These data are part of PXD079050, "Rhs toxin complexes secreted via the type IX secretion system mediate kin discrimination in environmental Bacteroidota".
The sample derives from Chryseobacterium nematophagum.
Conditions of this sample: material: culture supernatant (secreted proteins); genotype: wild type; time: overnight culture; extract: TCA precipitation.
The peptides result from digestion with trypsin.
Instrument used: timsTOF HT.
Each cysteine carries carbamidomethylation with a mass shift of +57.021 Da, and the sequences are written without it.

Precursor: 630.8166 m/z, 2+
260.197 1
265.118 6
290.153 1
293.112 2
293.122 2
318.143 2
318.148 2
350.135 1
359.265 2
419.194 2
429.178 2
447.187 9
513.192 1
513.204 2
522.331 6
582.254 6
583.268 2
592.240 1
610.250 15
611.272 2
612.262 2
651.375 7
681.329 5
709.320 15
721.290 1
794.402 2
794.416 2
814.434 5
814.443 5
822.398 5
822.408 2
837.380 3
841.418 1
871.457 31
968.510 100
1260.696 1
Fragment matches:
mz,ion
260.197,y2
359.265,y3
522.331,y4
651.375,y5
814.434,y6
871.457,y7
968.510,y8
293.112,b2
447.187,b4
610.250,b5
429.178,b4-H2O
592.240,b5-H2O
265.118,a2
419.194,a4
582.254,a5
318.143,internal-PGY
350.135,internal-GYE
709.320,internal-PGYEYV
Leading candidate: YEPGYEYVIK (confidence 85%); else YEPGYEYVLK (confidence 10%)
Monoisotopic mass: 1259.6074 Da
Error: +8.9 ppm
Intensity explained: 84%
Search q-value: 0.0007
Precursor neutral mass: 1259.619 Da
Stretches of unproven order: Y1-E2, I9-K10